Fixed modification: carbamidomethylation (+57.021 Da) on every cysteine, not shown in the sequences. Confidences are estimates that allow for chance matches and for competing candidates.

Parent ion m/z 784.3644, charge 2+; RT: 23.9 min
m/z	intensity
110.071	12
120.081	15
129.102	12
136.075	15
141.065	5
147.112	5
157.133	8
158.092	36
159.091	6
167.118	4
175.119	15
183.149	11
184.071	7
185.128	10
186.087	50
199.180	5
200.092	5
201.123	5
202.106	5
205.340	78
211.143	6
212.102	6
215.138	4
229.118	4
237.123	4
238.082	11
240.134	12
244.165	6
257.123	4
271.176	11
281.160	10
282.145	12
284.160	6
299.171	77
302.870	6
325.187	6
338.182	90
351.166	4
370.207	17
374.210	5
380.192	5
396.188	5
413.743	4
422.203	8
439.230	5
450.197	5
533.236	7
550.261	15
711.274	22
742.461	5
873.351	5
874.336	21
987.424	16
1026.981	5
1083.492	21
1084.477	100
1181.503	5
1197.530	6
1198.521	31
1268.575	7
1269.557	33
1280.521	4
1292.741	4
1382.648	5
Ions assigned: none
Sequences that fit: unassigned

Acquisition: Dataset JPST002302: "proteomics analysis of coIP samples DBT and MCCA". Biological source: Mus musculus. Experimental condition: genotype: wild type; treatment: IgG control pull-down. Cleavage enzyme: trypsin. MS2 spectra: HCD, acquired on Q Exactive.